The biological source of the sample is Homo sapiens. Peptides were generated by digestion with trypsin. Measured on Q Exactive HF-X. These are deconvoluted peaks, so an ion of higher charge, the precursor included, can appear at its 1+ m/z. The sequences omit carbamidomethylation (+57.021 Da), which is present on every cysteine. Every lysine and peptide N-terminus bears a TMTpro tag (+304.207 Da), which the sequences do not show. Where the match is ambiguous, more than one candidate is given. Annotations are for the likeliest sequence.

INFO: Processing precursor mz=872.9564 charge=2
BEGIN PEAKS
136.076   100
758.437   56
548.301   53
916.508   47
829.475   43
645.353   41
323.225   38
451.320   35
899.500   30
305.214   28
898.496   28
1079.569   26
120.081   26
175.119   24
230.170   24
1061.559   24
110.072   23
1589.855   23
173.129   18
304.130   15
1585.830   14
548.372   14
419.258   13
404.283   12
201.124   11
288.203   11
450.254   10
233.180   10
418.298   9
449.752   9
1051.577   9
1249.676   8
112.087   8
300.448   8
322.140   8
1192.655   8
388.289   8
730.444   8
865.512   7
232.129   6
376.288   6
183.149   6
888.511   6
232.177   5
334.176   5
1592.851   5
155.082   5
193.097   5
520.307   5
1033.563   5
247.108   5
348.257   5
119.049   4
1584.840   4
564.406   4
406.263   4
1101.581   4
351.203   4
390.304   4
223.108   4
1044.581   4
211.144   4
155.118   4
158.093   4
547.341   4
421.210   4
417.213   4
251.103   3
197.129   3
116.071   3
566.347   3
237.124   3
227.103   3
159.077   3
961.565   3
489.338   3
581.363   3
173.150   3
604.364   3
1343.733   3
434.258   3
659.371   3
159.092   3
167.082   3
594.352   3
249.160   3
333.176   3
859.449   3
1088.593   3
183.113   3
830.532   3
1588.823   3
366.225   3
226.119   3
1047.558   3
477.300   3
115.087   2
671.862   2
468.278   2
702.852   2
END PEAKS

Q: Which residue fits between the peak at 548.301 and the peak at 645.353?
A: Between the peaks lies a gap of 97.052, matching proline (P), for which the residue mass is 97.053.

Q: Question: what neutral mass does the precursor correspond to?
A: Computed: 1743.898 Da. Method: (m/z − 1.00728) × 2.

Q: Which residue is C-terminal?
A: Asparagine, symbol N.

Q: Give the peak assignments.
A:
- immonium Y, 136.076
- b4, 758.437
- b2, 548.301
- b6, 916.508
- b5, 829.475
- b3, 645.353
- b6-18 M+1, 899.500
- intact tag, 305.214
- b6-18, 898.496
- b7, 1079.569
- b7-18, 1061.559
- int(TV-28), 173.129
- int(ASY-18), 304.130
- b1, 419.258
- int(TV), 201.124
- a7, 1051.577
- b9, 1249.676
- int(ASY), 322.140
- b8, 1192.655
- a4, 730.444
- y2, 232.129
- int(PL-28), 183.149
- a6, 888.511
- int(YLG), 334.176
- a2, 520.307
- int(SY-28), 223.108
- int(PL), 211.144
- int(SYLG), 421.210
- int(SY), 251.103
- int(EP), 227.103
- int(AS), 159.077
- y3, 333.176
- int(TV-18), 183.113

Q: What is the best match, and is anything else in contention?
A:
1) NEPLASYLGYTVN (99%)

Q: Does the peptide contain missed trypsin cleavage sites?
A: None were missed.

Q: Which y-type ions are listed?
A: y2 and y3.